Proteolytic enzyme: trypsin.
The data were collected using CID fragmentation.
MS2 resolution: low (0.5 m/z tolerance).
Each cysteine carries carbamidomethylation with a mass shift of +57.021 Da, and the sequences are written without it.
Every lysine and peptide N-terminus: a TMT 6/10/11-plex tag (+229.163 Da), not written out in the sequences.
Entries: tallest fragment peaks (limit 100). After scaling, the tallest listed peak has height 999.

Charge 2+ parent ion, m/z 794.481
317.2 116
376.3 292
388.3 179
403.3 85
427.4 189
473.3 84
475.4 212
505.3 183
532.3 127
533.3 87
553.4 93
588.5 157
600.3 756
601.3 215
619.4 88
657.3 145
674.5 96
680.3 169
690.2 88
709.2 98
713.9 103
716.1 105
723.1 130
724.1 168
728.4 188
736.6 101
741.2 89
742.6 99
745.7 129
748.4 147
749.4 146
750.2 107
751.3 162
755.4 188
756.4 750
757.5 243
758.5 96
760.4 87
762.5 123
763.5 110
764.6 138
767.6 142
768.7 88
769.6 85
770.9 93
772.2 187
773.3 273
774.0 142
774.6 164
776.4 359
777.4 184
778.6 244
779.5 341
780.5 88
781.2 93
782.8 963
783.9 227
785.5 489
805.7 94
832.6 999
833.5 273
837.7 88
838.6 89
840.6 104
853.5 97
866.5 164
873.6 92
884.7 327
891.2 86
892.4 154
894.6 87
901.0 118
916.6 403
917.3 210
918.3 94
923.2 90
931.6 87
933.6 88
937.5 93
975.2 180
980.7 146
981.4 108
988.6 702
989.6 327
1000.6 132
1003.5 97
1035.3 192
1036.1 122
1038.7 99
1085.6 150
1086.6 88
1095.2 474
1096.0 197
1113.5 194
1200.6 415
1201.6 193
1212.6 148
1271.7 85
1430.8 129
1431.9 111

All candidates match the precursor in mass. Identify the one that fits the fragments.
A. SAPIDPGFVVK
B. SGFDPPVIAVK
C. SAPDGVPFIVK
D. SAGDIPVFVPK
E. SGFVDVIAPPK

Candidate C, SAPDGVPFIVK. Number of matched b and y ions: 11 for A, 7 for B, 17 for C, 8 for D and 7 for E.

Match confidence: high
Matched peaks:
- b1, 317.2
- y1, 376.3
- b2, 388.3
- y2, 475.4
- y3, 588.5
- b4, 600.3
- b4 13C, 601.3
- b5, 657.3
- b6, 756.4
- b6 13C, 757.5
- prec-H2O²⁺, 785.5
- y5, 832.6
- y5 13C, 833.5
- b7, 853.5
- y6, 931.6
- y7, 988.6
- y7 13C, 989.6
- b8, 1000.6
- b9, 1113.5
- y9, 1200.6
- y9 13C, 1201.6
- y10, 1271.7